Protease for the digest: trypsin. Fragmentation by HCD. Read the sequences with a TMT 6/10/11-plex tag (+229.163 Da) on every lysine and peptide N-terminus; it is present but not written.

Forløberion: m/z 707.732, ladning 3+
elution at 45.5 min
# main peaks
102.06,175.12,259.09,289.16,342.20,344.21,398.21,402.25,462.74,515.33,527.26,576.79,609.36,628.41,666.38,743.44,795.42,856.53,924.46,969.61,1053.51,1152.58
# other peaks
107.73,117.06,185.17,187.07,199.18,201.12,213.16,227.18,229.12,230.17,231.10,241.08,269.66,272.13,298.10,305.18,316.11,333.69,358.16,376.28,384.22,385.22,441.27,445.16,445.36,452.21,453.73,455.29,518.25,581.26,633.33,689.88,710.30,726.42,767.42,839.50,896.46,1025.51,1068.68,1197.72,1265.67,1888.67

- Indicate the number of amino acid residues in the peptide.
  Number of residues: 17.

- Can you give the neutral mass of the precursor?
  Result 2120.174 Da; calc: (m/z − 1.00728) × 3.

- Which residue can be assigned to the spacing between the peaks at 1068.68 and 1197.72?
  The spacing comes out at 129.04. That corresponds to glutamate (E), residue mass 129.04.

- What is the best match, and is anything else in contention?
  NPPAGEEEVLLDLLINR, 99%

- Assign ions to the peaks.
  m/z 102.06: imm. E
m/z 175.12: y1
m/z 185.17: internal VL-CO
m/z 187.07: internal GE
m/z 199.18: internal LL-CO
m/z 201.12: internal EV-CO
m/z 213.16: internal VL
m/z 227.18: internal LL
m/z 229.12: internal EV
m/z 230.17: tag ion
m/z 231.10: internal EE-CO
m/z 241.08: internal EE-H2O
m/z 259.09: internal EE
m/z 272.13: y2-NH3
m/z 289.16: y2
m/z 298.10: internal GEE-H2O
m/z 316.11: internal GEE
m/z 342.20: internal EVL
m/z 344.21: b1
m/z 358.16: internal EEV
m/z 385.22: y3-NH3
m/z 402.25: y3
m/z 441.27: b2
m/z 445.16: internal GEEE
m/z 452.21: internal PPAGE
m/z 455.29: internal EVLL
m/z 515.33: y4
m/z 581.26: internal PPAGEE
m/z 609.36: b4
m/z 628.41: y5
m/z 666.38: b5
m/z 726.42: y6-NH3
m/z 743.44: y6
m/z 767.42: a6
m/z 795.42: b6
m/z 839.50: y7-NH3
m/z 856.53: y7
m/z 924.46: b7
m/z 969.61: y8
m/z 1025.51: a8
m/z 1053.51: b8
m/z 1068.68: y9
m/z 1152.58: b9
m/z 1197.72: y10
m/z 1265.67: b10